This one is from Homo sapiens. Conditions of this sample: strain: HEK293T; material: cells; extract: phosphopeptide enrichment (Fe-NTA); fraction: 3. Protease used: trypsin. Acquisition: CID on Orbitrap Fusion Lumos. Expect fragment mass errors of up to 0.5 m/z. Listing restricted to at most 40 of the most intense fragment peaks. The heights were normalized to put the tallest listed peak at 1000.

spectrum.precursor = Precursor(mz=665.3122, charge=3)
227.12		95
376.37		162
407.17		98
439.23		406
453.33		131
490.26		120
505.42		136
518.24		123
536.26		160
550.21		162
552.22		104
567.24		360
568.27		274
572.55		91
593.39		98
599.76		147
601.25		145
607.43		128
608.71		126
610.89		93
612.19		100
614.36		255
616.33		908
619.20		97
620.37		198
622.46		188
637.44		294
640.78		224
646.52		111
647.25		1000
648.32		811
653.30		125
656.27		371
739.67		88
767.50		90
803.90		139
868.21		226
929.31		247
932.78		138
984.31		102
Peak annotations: 376.37 is y1 +K[+229.1629] | 505.42 is y2 +E | 620.37 is y3 +D | 767.50 is y4 +F | 612.19 is y8^2+ | 984.31 is b6 | 550.21 is b7^2+ +N | 614.36 is b8^2+ +E
Ranking:
1. [+229.1629]-S[+79.9663]MEDLVNEFDEK[+229.1629] (confidence 90%)
Modifications: a TMT 6/10/11-plex tag on the N-terminus, phosphorylation on S1 and a TMT 6/10/11-plex tag on K12
Monoisotopic mass: 1992.9157 Da
Error: -0.5 ppm
Intensity explained: 14%
Bonds covered: 7 of 11
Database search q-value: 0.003
Protein: Fasciculation and elongation protein zeta-1 (FEZ1, Q99689)
Location: 58-69
Observed mass: 1992.915 Da
Stretches of unproven order: S1-D4, L5-V6